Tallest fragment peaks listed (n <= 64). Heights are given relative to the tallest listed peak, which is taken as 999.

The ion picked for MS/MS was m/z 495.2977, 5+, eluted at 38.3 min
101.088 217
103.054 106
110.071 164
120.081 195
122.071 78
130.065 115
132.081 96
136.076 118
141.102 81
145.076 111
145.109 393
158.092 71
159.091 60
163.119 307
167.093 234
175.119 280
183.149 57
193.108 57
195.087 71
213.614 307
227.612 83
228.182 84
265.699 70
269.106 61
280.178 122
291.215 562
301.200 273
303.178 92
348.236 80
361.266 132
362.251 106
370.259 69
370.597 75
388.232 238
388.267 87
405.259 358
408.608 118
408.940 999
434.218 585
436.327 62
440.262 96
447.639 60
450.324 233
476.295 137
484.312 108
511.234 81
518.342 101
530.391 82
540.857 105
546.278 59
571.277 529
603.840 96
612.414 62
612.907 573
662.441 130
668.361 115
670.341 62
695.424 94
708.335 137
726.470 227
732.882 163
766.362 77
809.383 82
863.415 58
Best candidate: (itraq4)-LK(itraq4)PK(itraq4)PIDVQVITHHMQR
Certainty: confident
PTMs: an iTRAQ 4-plex tag on the N-terminus, an iTRAQ 4-plex tag on K2 and an iTRAQ 4-plex tag on K4 | Calculated monoisotopic mass: 2471.4524 Da | Precursor mass error: -0.1 ppm | Bonds covered: 12 of 16 | Source protein: Actin-related protein 3 (ACTR3, P61158) | Position in protein: 358-374 | Taxon: Homo sapiens
Annotation: 408.94 b7+++, 434.22 y3, 612.91 b7++, 571.28 y4, 145.11 whole tag, 175.12 y1, 450.32 b4++, 726.47 b9++, 110.07 immonium H, 708.34 y5, 662.44 b8++, 695.42 internal PK(itraq4)PID, 303.18 y2, 809.38 y6, 530.39 b2, 370.60 b6+++, 158.09 y1-NH3, 265.70 b2++

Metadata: Species of origin: Homo sapiens. Conditions of this sample: material: brain vessel tissue; groups in itraq mix: control and three intracranial aneurysm subgroups (pooled). Proteins were cut into peptides with trypsin. Instrument used: LTQ Orbitrap. Fragmentation used: HCD.